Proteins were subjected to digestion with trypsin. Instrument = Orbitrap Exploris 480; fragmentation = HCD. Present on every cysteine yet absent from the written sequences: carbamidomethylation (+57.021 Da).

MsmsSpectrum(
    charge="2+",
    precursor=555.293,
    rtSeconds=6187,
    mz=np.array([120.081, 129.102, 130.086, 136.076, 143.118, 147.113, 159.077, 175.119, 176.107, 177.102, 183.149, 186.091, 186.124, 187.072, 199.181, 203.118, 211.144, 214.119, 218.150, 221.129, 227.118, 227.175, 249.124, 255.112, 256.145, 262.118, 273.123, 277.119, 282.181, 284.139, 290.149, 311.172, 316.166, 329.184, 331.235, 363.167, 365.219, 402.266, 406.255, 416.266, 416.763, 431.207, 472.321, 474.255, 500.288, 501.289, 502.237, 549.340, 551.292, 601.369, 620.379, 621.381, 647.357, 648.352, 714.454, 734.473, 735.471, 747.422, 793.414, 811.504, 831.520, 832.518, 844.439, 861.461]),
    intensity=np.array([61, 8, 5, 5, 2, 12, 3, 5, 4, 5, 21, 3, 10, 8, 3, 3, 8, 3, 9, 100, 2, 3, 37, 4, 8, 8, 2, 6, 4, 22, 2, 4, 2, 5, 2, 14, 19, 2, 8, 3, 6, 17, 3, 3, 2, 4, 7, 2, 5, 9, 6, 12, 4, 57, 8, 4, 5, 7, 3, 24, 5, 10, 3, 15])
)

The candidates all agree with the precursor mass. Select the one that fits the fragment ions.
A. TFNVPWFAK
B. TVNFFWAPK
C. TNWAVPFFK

Choice A, TFNVPWFAK.

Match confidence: firm, 99%
Peak annotations:
ion	m/z
a2	221.129
F immonium	120.081
y5	648.352
b2	249.124
int. PW	284.139
y3	365.219
int. PWF	431.207
y7	861.461
b3	363.167
y1	147.113
int. NV-CO	186.124
y2	218.150
int. FN	262.118
y1-H2O	129.102
int. PW-CO	256.145
y6	747.422
y1-NH3	130.086
int. NVP	311.172
y7-NH3	844.439
int. NV	214.119
y5-NH3^2	316.166